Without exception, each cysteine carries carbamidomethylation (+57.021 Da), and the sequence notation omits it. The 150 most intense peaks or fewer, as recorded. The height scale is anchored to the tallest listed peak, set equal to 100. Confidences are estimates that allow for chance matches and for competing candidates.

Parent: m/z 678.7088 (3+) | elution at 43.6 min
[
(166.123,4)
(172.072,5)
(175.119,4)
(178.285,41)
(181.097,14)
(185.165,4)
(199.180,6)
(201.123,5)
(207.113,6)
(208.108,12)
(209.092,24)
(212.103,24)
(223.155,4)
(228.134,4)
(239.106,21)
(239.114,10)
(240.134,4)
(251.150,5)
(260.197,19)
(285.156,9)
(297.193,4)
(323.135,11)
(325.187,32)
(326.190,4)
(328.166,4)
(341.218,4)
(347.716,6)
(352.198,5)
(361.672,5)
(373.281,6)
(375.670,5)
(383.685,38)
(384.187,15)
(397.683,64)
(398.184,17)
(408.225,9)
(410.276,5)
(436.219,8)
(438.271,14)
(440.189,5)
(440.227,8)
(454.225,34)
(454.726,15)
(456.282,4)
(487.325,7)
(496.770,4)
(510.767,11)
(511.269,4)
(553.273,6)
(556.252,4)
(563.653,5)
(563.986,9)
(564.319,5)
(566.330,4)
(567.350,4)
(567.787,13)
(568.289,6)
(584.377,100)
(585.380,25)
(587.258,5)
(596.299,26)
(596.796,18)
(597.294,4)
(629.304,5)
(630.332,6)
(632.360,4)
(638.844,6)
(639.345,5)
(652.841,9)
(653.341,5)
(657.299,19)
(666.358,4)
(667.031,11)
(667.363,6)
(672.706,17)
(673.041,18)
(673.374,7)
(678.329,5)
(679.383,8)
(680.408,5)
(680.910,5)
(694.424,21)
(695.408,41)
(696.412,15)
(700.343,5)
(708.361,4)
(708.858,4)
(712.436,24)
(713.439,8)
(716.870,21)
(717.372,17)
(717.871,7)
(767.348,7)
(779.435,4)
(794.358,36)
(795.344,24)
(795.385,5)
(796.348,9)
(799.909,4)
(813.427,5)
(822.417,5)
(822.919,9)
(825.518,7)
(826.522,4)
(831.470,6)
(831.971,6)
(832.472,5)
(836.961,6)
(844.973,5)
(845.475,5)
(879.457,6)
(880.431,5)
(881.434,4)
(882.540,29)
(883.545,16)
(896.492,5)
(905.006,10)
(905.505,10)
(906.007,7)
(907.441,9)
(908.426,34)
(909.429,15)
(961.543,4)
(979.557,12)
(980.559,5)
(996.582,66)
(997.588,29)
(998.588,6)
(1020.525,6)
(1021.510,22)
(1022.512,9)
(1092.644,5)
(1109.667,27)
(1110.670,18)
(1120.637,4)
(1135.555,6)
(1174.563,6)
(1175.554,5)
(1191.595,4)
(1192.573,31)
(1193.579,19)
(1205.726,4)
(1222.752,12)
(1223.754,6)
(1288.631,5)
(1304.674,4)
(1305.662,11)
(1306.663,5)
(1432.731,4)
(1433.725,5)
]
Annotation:
y2 +LK 260.197
y3 +L 373.281
y4 +N 487.325
y5 +P 584.377
y6 +Q 712.436
y7 +I 825.518
y8 +G 882.540
y9 +N 996.582
y10 +I 1109.667
y11 +L 1222.752
y12^2 +H 680.408
y15^2 +SNT 831.470
y16^2 +F 905.006
y5-NH3 567.350
y6-NH3 695.408
y9-NH3 979.557
y10-NH3 1092.644
y11-NH3 1205.726
y14-NH3^2 779.435
y16-NH3^2 896.492
b2-H2O 208.108
b2-NH3 209.092
b5-H2O 556.252
b6-H2O 657.299
b7-H2O 794.358
b7-NH3 795.344
b7-H2O^2 397.683
b8-H2O 907.441
b8-NH3 908.426
b8-H2O^2 454.225
b9-H2O 1020.525
b9-NH3 1021.510
b9-H2O^2 510.767
b10-NH3 1135.555
b10-H2O^2 567.787
b11-H2O 1191.595
b11-NH3 1192.573
b11-H2O^2 596.299
b12-H2O 1304.674
b12-NH3 1305.662
b12-H2O^2 652.841
b13-H2O 1432.731
b13-NH3 1433.725
b13-H2O^2 716.870
b15-H2O^2 822.417
b16-NH3^2 879.457
precursor-H2O^3 672.706
NG internal 172.072
PN internal 212.103
HL-CO internal 223.155
IN internal 228.134
TH internal 239.114
HL internal 251.150
ING internal 285.156
PNL internal 325.187
LIN internal 341.218
THL internal 352.198
PNLL internal 438.271
SNTH internal 440.189
PNL internal isotope 326.190
b7-H2O^2 isotope 398.184
b8-H2O^2 isotope 454.726
b9-H2O^2 isotope 511.269
b10-H2O^2 isotope 568.289
y5 isotope 585.380
b11-H2O^2 isotope 596.796
b11-H2O^2 2nd isotope 597.294
b12-H2O^2 isotope 653.341
precursor-H2O^3 isotope 673.041
precursor-H2O^3 2nd isotope 673.374
y12^2 isotope 680.910
y6-NH3 isotope 696.412
y6 isotope 713.439
b13-H2O^2 isotope 717.372
b13-H2O^2 2nd isotope 717.871
b7-NH3 isotope 796.348
b15-H2O^2 isotope 822.919
y7 isotope 826.522
y15^2 isotope 831.971
y15^2 2nd isotope 832.472
y8 isotope 883.545
y16^2 isotope 905.505
y16^2 2nd isotope 906.007
b8-NH3 isotope 909.429
y9-NH3 isotope 980.559
y9 isotope 997.588
y9 2nd isotope 998.588
b9-NH3 isotope 1022.512
y10 isotope 1110.670
b11-NH3 isotope 1193.579
y11 isotope 1223.754
b12-NH3 isotope 1306.663
Proposed sequence: QPFSNTHLINGIQPNLLK - 0.99
Mods: none; Elemental formula: C92H148N26O26; Theoretical neutral mass: 2033.1058 Da; Mass error: -0.6 ppm; Bond coverage: 13 of 17; Source protein: NADH-quinone oxidoreductase subunit F (nuoF, P31979); Organism: Escherichia coli; Observed mass: 2033.105 Da

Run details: The sample under study is from Escherichia coli. The sample: run type: fraction series; strain: K12; material: affinity pull-down eluate from cell lysate; genotype: SPA-tagged nusG; treatment: anti-FLAG pull-down, bait NusG; extract: sulfo-SDA crosslinked tryptic peptides, peptide size exclusion fraction; fraction: SEC fraction 08. Digestion of the proteins employed trypsin. Source instrument: Orbitrap Fusion Lumos.